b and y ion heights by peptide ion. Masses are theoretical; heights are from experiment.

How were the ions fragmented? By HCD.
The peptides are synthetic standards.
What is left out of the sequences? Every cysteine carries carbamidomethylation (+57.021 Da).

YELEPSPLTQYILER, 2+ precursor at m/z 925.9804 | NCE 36
<peaks>
175.119/11% (y1)
293.113/100% (b2)
304.162/4% (y2)
406.197/16% (b3)
417.246/8% (y3)
530.330/7% (y4)
535.240/3% (b4)
566.822/10% (y9^2+)
610.338/1% (y10^2+)
658.864/1% (y11^2+)
693.393/11% (y5)
821.452/11% (y6)
922.499/24% (y7)
1035.583/7% (y8)
1132.636/30% (y9)
1219.668/10% (y10)
1316.721/91% (y11)
1445.763/6% (y12)
1558.848/3% (y13)
</peaks>

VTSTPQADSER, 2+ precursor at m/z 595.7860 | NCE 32
<peaks>
175.119/5% (y1)
201.123/31% (b2)
389.203/2% (b4)
391.194/9% (y3)
401.688/54% (y7^2+)
452.212/9% (y8^2+)
506.221/5% (y4)
577.258/11% (y5)
705.316/9% (y6)
802.369/100% (y7)
903.417/11% (y8)
990.449/48% (y9)
1091.496/8% (y10)
</peaks>

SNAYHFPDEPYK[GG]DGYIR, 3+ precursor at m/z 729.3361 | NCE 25
<peaks>
175.119/8% (y1)
202.082/14% (b2)
273.119/13% (b3)
288.203/5% (y2)
433.230/11% (y6^2+)
436.183/2% (b4)
451.266/3% (y3)
466.698/2% (b8^2+)
508.288/25% (y4)
514.762/3% (y7^2+)
531.220/3% (b9^2+)
563.288/100% (y8^2+)
573.242/13% (b5)
579.746/7% (b10^2+)
623.315/55% (y5)
627.809/7% (y9^2+)
661.278/1% (b11^2+)
685.323/2% (y10^2+)
720.310/30% (b6)
733.849/13% (y11^2+)
782.347/7% (b12^2+)
807.383/10% (y12^2+)
817.363/2% (b7)
839.860/2% (b13^2+)
865.453/30% (y6)
875.913/11% (y13^2+)
932.390/20% (b8)
957.444/6% (y14^2+)
992.963/9% (y15^2+)
1006.445/2% (b16^2+)
1028.516/16% (y7)
1061.432/45% (b9)
1125.569/16% (y8)
1254.611/1% (y9)
1321.548/7% (b11)
1466.691/5% (y11)
1613.759/1% (y12)
</peaks>

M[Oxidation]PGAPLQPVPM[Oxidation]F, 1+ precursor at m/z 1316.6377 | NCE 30
<peaks>
245.095/18% (b2)
302.117/4% (b3)
313.122/3% (y2)
373.154/24% (b4)
410.174/100% (y3)
470.207/3% (b5)
509.243/2% (y4)
583.291/10% (b6)
606.296/25% (y5)
711.349/26% (b7)
734.354/5% (y6)
808.402/3% (b8)
907.471/17% (b9)
944.491/12% (y8)
1015.528/2% (y9)
1169.602/2% (y11)
</peaks>

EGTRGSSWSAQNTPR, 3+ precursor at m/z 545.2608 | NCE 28
<peaks>
175.119/13% (y1)
187.071/7% (b2)
272.172/27% (y2)
308.164/15% (y5^2+)
343.683/9% (y6^2+)
373.219/30% (y3)
387.199/8% (y7^2+)
431.196/7% (b8^2+)
444.220/3% (b4)
474.712/14% (b9^2+)
487.262/100% (y4)
574.260/3% (b11^2+)
588.274/2% (b6)
615.321/99% (y5)
673.832/4% (y12^2+)
675.306/32% (b7)
686.358/63% (y6)
724.355/7% (y13^2+)
752.866/4% (y14^2+)
773.390/68% (y7)
861.385/38% (b8)
948.417/26% (b9)
1019.454/18% (b10)
</peaks>

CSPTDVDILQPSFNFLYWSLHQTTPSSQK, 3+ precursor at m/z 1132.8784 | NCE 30
<peaks>
147.113/5% (y1)
248.070/18% (b2)
362.203/16% (y3)
546.288/96% (y5)
561.197/20% (b5)
647.336/21% (y6)
660.266/18% (b6)
700.352/7% (y12^2+)
748.384/27% (y7)
775.293/9% (b7)
876.442/29% (y8)
888.377/18% (b8)
1001.461/7% (b9)
1013.501/36% (y9)
1126.585/32% (y10)
1134.558/100% (y19^2+)
1213.617/34% (y11)
1255.129/18% (y21^2+)
1369.185/7% (y23^2+)
1399.696/32% (y12)
1562.760/16% (y13)
</peaks>

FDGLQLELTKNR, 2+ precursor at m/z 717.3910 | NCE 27
<peaks>
320.124/30% (b3)
433.208/10% (b4)
501.291/10% (y8^2+)
518.305/20% (y4)
586.343/100% (y10^2+)
631.389/20% (y5)
643.857/20% (y11^2+)
760.431/40% (y6)
873.515/50% (y7)
1001.574/40% (y8)
</peaks>

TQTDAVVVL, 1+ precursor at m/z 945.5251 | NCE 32
<peaks>
230.114/87% (b2)
231.170/6% (y2)
331.161/23% (b3)
446.188/41% (b4)
517.225/74% (b5)
616.294/100% (b6)
715.362/42% (b7)
814.430/5% (b8)
</peaks>

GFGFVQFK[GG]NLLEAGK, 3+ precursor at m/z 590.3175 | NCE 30
<peaks>
147.113/14% (y1)
204.134/43% (y2)
205.097/100% (b2)
262.119/45% (b3)
275.171/64% (y3)
315.695/1% (y6^2+)
404.214/64% (y4)
409.187/14% (b4)
493.785/18% (y8^2+)
508.255/8% (b5)
517.298/75% (y5)
567.319/37% (y9^2+)
570.285/1% (b9^2+)
630.382/30% (y6)
631.349/33% (y10^2+)
636.314/5% (b6)
680.883/62% (y11^2+)
744.425/80% (y7)
754.417/23% (y12^2+)
782.928/99% (y13^2+)
986.563/30% (y8)
1025.520/3% (b8)
1133.631/49% (y9)
1261.690/19% (y10)
1360.758/2% (y11)
</peaks>

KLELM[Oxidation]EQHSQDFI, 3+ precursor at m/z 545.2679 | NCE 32
<peaks>
132.102/47% (y1)
242.186/5% (b2)
279.170/6% (y2)
316.178/4% (b5^2+)
371.229/4% (b3)
484.313/6% (b4)
513.258/6% (b8^2+)
556.774/8% (b9^2+)
620.803/8% (b10^2+)
631.348/2% (b5)
678.317/100% (b11^2+)
751.851/8% (b12^2+)
760.391/3% (b6)
888.450/4% (b7)
1025.508/3% (b8)
</peaks>

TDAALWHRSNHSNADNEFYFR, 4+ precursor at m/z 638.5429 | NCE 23
<peaks>
175.119/11% (y1)
217.082/46% (b2)
243.129/11% (y3^2+)
288.119/14% (b3)
316.663/12% (y4^2+)
322.187/20% (y2)
438.206/3% (y6^2+)
472.240/4% (b5)
485.251/74% (y3)
497.568/9% (b13^3+)
521.247/8% (b14^3+)
559.589/24% (b15^3+)
586.264/4% (y14^3+)
597.603/32% (b16^3+)
631.951/11% (y15^3+)
632.319/100% (y4)
640.617/54% (b17^3+)
645.310/7% (b11^2+)
693.977/12% (y16^3+)
731.672/10% (y17^3+)
745.848/8% (b13^2+)
755.351/22% (y18^3+)
761.362/19% (y5)
779.030/82% (y19^3+)
781.366/12% (b14^2+)
817.372/30% (y20^3+)
838.880/27% (b15^2+)
875.405/15% (y6)
878.893/3% (y14^2+)
895.901/28% (b16^2+)
947.422/3% (y15^2+)
960.423/39% (b17^2+)
1033.957/7% (b18^2+)
</peaks>